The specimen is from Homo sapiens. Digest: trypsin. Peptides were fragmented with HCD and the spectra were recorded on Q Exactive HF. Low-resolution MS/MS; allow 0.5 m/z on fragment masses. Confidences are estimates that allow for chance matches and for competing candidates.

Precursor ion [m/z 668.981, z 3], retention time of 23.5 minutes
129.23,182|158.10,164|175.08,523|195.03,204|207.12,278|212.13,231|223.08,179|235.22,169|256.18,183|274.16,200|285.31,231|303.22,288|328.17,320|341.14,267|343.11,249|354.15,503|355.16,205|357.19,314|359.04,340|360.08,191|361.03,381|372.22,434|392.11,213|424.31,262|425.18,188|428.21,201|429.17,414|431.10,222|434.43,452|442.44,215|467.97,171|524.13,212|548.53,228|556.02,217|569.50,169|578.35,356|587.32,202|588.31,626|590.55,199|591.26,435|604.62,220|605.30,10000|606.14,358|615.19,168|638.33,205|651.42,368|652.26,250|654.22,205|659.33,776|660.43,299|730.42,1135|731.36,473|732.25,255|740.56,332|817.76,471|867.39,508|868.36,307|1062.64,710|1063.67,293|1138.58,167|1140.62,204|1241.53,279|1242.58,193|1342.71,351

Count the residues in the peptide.
The peptide is 18 residues long.

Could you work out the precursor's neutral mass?
2003.921 Da, the result of (m/z minus 1.00728) times 3.

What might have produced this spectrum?
1. SFHGPHTTC(cam)LHAAC(cam)GPVR, probability 99%

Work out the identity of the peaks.
175.08 [y1+ +R], 274.16 [y2+ +V], 428.21 [y4+ +GP], 588.31 [y5+ +C(cam)], 659.33 [y6+ +A], 730.42 [y7+ +A], 867.39 [y8+ +H], 1140.62 [y10+ +C(cam)L], 1241.53 [y11+ +T], 1342.71 [y12+ +T], 740.56 [y13++ +H], 235.22 [b2+ +SF], 372.22 [b3+ +H], 429.17 [b4+ +G], 1138.58 [b10+], 638.33 [b11++ +H], 605.30 [b17-H2O+++], 207.12 [a2+], 660.43 [y6+ 13C], 868.36 [y8+ 13C], 1242.58 [y11+ 13C]

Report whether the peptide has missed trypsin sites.
No missed sites.

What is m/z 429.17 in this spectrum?
It is b4+ at m/z 429.17: the first 4 residues (SFHG), charge 1+.